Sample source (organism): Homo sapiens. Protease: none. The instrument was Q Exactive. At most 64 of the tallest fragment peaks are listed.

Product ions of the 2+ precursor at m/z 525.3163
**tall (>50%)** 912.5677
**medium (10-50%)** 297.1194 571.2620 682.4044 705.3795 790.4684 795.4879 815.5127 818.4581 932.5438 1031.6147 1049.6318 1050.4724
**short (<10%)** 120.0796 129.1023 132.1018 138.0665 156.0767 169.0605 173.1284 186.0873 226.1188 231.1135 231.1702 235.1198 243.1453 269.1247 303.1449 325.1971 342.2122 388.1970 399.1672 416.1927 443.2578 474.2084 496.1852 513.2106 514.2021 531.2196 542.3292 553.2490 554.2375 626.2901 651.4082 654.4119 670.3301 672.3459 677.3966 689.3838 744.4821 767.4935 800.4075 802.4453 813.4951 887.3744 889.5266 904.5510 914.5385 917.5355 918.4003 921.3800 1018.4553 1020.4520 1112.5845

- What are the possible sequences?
  HPARPFLLV - 99%

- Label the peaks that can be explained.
  231.1702 is y2 +LV; 744.4821 is y6; 815.5127 is y7 +A; 912.5677 is y8 +P; 235.1198 is b2 +HP; 932.5438 is b8; 802.4453 is b7-NH3; 914.5385 is b8-H2O; 904.5510 is a8; 1049.6318 is precursor; 325.1971 is PAR internal; 682.4044 is PARPFL internal; 120.0796 is F immonium

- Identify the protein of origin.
  Ribosome biogenesis protein BOP1 (BOP1, Q14137), residues 588 to 596.

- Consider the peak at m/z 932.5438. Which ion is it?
  For m/z 932.5438, the assignment is b8: the first 8 residues (HPARPFLL), charge 1+.

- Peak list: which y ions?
  y2, y6, y7 and y8.